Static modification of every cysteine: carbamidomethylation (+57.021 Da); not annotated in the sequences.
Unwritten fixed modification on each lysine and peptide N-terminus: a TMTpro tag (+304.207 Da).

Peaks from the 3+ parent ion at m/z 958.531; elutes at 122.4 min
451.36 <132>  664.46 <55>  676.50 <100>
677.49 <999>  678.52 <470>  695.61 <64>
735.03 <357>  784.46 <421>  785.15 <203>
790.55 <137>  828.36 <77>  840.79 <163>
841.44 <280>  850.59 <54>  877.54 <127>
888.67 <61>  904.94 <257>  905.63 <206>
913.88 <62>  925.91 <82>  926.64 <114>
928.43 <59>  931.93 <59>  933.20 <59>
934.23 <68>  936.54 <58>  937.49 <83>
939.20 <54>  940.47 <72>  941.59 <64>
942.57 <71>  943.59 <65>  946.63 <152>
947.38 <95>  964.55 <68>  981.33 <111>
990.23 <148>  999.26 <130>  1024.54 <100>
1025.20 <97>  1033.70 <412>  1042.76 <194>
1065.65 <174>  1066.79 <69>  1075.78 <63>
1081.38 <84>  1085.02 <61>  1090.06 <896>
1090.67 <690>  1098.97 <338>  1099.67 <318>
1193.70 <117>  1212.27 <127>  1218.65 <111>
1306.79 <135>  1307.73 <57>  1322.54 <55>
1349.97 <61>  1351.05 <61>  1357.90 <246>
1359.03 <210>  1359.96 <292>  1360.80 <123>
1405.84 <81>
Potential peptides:
1. AANNVNCGLHLVIQTSSLPEK 99%
Matched intensity: 51%; Bond coverage: 10 of 20; Source protein: Leucine-rich repeat-containing protein 49 (LRRC49, Q8IUZ0); Position in protein: 13-33
Identified fragments: 451.36 (y1) | 677.49 (y3) | 790.55 (y4) | 877.54 (y5) | 964.55 (y6) | 1065.65 (y7) | 1193.70 (y8) | 1306.79 (y9) | 1405.84 (y10) | 1218.65 (b9) | 735.03 (b11 2+) | 784.46 (b12 2+) | 841.44 (b13 2+) | 999.26 (b16 2+) | 1042.76 (b17 2+) | 1098.97 (b18 2+) | 1212.27 (b20 2+) | 990.23 (b16-H2O 2+) | 1033.70 (b17-H2O 2+) | 1090.06 (b18-H2O 2+) | 946.63 (y6-H2O or b15-H2O 2+) | 1066.79 (y7 isotope) | 1307.73 (y9 isotope)

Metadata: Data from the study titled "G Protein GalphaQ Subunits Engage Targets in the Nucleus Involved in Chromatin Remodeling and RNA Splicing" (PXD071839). Organism: Homo sapiens. Sample details: strain: HEK293A; material: cells; extract: streptavidin pulldown of biotinylated proteins; multiplexed conditions: Galphaq(Q209L)-TurboID, Galphaq(wild type)-TurboID, TurboID-CaaX control. Digest: trypsin. Data were collected with CID fragmentation on Orbitrap Fusion. Fragment tolerance: 0.5 m/z.